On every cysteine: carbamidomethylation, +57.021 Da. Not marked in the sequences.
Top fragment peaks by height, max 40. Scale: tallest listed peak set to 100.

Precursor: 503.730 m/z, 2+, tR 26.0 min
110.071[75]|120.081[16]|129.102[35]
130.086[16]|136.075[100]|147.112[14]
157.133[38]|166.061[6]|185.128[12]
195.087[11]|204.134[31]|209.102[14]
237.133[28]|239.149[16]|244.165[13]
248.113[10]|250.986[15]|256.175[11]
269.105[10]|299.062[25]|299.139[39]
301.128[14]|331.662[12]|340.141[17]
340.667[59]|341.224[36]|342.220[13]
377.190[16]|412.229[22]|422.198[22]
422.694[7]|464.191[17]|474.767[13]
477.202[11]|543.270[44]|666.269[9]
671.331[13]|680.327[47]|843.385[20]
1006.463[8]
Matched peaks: 147.112 y1, 204.134 y2, 412.229 y4, 543.270 y5, 680.327 y6, 340.667 y6^2, 843.385 y7, 422.198 y7^2, 464.191 b3, 666.269 b5, 129.102 y1-H2O, 130.086 y1-NH3, 299.139 a2, 195.087 internal HG, 209.102 internal AH, 269.105 internal HM, 301.128 internal YH, 340.141 internal HMA, 477.202 internal HMAH, 110.071 imm(H), 136.075 imm(Y)
Possible identities: {"YYHMAHGK": "very high"}
PTMs: none; From protein: Dihydrolipoyl dehydrogenase, mitochondrial (DLD, P09622); Position in protein: 97-104

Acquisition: The sample was prepared from Homo sapiens. Tandem mass spectra were obtained by HCD.